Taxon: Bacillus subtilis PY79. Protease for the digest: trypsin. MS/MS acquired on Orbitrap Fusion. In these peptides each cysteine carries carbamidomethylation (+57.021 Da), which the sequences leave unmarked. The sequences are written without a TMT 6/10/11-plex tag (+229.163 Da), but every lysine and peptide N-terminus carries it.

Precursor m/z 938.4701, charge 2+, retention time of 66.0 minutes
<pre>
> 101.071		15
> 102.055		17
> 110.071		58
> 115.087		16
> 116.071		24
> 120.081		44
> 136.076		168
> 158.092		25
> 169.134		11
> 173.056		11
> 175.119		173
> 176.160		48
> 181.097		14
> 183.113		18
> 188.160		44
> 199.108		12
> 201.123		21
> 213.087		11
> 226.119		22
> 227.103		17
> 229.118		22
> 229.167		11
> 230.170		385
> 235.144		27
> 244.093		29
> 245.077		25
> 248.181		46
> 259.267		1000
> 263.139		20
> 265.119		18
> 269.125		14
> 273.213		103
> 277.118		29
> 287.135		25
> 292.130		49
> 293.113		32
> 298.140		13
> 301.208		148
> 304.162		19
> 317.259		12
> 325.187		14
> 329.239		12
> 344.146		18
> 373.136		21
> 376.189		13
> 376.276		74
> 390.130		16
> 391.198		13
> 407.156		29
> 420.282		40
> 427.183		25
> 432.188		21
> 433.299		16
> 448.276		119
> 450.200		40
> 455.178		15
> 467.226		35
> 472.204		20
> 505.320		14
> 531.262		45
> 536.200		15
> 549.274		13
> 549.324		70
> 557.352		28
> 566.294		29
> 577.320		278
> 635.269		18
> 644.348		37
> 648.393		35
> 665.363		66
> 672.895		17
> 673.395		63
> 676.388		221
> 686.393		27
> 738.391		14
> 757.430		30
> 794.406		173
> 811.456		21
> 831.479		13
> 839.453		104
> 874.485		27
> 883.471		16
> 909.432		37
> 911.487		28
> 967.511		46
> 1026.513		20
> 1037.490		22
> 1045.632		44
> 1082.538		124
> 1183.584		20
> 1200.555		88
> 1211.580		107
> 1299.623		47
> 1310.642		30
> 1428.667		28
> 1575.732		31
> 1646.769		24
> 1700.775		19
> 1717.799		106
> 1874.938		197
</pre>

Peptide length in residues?
Residue count: 13.

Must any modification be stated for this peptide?
Modifications to report: none.

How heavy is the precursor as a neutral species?
Neutral mass = 2 × (m/z − 1.00728) = 1874.926 Da.

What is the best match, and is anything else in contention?
AFEVYQDEVVYER
P(correct): 99%

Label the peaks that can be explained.
Q immonium at 101.071 | E immonium at 102.055 | F immonium at 120.081 | Y immonium at 136.076 | y1-NH3 at 158.092 | y1 at 175.119 | internal EV-CO at 201.123 | internal EV at 229.118 | whole tag at 230.170 | internal VY-CO at 235.144 | internal QD at 244.093 | internal DE at 245.077 | internal VY at 263.139 | internal YE-CO at 265.119 | a1 at 273.213 | internal FE at 277.118 | y2-NH3 at 287.135 | internal YQ at 292.130 | internal YE at 293.113 | b1 at 301.208 | y2 at 304.162 | internal DEV at 344.146 | internal QDE at 373.136 | internal FEV at 376.189 | internal VYQ at 391.198 | internal YQD at 407.156 | a2 at 420.282 | b2 at 448.276 | y3-NH3 at 450.200 | y3 at 467.226 | internal QDEV at 472.204 | internal YQDE at 536.200 | a3 at 549.324 | y4 at 566.294 | b3 at 577.320 | a4 at 648.393 | y5 at 665.363 | b4 at 676.388 | y6 at 794.406 | a5 at 811.456 | b5 at 839.453 | y7 at 909.432 | b6 at 967.511 | y8 at 1037.490 | b7 at 1082.538 | a8 at 1183.584 | y9 at 1200.555 | b8 at 1211.580 | y10 at 1299.623 | b9 at 1310.642 | y11 at 1428.667 | y12 at 1575.732

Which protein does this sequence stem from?
CTP synthase (pyrG, P13242), residues 446 to 458.

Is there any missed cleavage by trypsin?
Missed cleavages: none.

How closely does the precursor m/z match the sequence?
Theoretical m/z = 938.4699, thus error = +0.2 ppm.